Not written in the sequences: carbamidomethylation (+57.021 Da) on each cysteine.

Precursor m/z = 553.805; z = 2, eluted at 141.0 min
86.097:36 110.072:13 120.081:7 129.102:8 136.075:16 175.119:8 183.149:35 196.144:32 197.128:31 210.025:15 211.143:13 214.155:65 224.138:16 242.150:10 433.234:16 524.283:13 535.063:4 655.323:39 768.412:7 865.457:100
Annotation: 175.119 -> y1; 524.283 -> y4; 655.323 -> y5; 768.412 -> y6; 865.457 -> y7; 433.234 -> y7++; 242.150 -> b2; 224.138 -> b2-H2O; 214.155 -> a2; 183.149 -> internal LP-CO; 211.143 -> internal LP; 86.097 -> imm L/I; 136.075 -> imm Y
Putative IDs:
1. QLPIMYSVR, 99%
Elemental formula: C50H83N13O13S | Calculated monoisotopic mass: 1105.5954 Da | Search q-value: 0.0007 | Order not fixed by the main ion series: Q1-L2, Y6-V8

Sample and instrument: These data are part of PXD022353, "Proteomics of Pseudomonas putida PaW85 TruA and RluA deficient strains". The sample was prepared from Pseudomonas putida KT2440. Recorded for this sample: strain: PaW85 (KT2440 isogenic); material: whole cells; genotype: wild type; medium: M9 glucose + casamino acids; time: mid-log phase. Proteolytic enzyme: trypsin. Tandem mass spectra were obtained on LTQ Orbitrap XL.